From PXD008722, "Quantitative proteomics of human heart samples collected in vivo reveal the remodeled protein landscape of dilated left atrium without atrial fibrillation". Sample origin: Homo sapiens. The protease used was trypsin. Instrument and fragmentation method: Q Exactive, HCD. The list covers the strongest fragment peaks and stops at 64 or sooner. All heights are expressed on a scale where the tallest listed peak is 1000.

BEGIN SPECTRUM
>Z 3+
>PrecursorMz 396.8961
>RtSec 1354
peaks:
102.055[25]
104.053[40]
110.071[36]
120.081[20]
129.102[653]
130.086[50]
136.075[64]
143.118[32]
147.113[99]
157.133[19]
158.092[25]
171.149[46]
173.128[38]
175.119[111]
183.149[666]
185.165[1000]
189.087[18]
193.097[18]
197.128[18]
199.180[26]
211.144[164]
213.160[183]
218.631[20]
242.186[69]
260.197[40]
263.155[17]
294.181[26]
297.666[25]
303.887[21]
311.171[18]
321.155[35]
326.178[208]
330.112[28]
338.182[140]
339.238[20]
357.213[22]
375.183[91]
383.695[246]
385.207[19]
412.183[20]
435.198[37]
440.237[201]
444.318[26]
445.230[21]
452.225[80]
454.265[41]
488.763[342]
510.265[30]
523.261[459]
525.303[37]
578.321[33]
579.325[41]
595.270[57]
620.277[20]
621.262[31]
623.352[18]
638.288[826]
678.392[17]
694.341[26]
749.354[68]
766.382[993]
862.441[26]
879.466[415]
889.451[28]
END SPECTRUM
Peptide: LVPLKDANYR
Reliability: 0.99
Modifications: none
Theoretical neutral mass: 1187.6663 Da
Precursor mass error: +0.2 ppm
Share of listed intensity explained: 80%
Cleavages seen: 8 of 9
Peak identities: [(175.119, "y1+"), (338.182, "y2+"), (452.225, "y3+"), (523.261, "y4+"), (638.288, "y5+"), (766.382, "y6+"), (383.695, "y6++"), (879.466, "y7+"), (440.237, "y7++"), (488.763, "y8++"), (326.178, "y8+++"), (213.160, "b2+"), (158.092, "y1-NH3+"), (321.155, "y2-NH3+"), (435.198, "y3-NH3+"), (620.277, "y5-H2O+"), (621.262, "y5-NH3+"), (749.354, "y6-NH3+"), (375.183, "y6-NH3++"), (862.441, "y7-NH3+"), (185.165, "a2+"), (183.149, "int. PL-CO"), (197.128, "int. VP"), (211.144, "int. PL"), (242.186, "int. LK"), (339.238, "int. PLK"), (357.213, "int. LKD"), (454.265, "int. PLKD"), (525.303, "int. PLKDA"), (136.075, "immonium Y")]